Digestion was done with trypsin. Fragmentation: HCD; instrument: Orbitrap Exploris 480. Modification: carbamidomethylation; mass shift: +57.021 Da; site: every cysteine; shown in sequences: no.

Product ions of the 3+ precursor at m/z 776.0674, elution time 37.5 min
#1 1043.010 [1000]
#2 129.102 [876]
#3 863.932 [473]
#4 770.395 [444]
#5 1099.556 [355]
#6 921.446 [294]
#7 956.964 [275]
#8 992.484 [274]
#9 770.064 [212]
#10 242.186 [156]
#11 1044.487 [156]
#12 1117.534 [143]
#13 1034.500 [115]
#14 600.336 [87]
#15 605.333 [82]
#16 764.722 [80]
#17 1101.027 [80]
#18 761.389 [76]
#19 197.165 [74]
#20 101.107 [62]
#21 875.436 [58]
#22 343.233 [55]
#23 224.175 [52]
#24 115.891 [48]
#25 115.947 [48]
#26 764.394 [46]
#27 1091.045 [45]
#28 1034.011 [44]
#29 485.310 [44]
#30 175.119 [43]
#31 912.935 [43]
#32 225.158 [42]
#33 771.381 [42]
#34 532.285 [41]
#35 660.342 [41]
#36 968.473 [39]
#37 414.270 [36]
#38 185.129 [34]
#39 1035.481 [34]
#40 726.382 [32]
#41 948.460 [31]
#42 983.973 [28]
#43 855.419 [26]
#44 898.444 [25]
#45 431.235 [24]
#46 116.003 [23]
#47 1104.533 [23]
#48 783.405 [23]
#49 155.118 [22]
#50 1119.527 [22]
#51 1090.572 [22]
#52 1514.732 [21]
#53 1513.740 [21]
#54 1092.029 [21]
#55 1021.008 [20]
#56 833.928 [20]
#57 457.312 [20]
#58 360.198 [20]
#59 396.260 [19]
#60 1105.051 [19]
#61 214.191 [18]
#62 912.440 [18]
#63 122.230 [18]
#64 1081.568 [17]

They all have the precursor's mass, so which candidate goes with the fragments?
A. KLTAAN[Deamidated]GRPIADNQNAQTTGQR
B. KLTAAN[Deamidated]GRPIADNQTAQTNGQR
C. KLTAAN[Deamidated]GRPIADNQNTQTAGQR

C, i.e. KLTAAN[Deamidated]GRPIADNQNTQTAGQR.

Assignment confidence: 0.99
Explained peaks:
101.107 → a1
175.119 → y1
185.129 → internal IA
214.191 → a2
224.175 → b2-18
225.158 → b2-17
242.186 → b2
343.233 → b3
360.198 → y3
396.260 → b4-18
414.270 → b4
431.235 → y4
457.312 → a5
485.310 → b5
532.285 → y5
600.336 → b6
605.333 → b12(2+)
660.342 → y6
726.382 → b14(2+)
761.389 → y7
770.064 → prec-18(3+)
770.395 → prec-17(3+)
783.405 → b15(2+)
833.928 → b16(2+)
855.419 → y16-17(2+)
863.932 → y16(2+)
875.436 → y8
912.440 → y17-18(2+)
912.935 → y17-17(2+)
921.446 → y17(2+)
948.460 → y18-17(2+)
956.964 → y18(2+)
983.973 → y19-17(2+)
992.484 → y19(2+)
1034.011 → y20-18(2+)
1034.500 → y20-17(2+)
1043.010 → y20(2+)
1091.045 → y21-17(2+)
1099.556 → y21(2+)
1117.534 → y10
1513.740 → y14
1514.732 → y14 isotope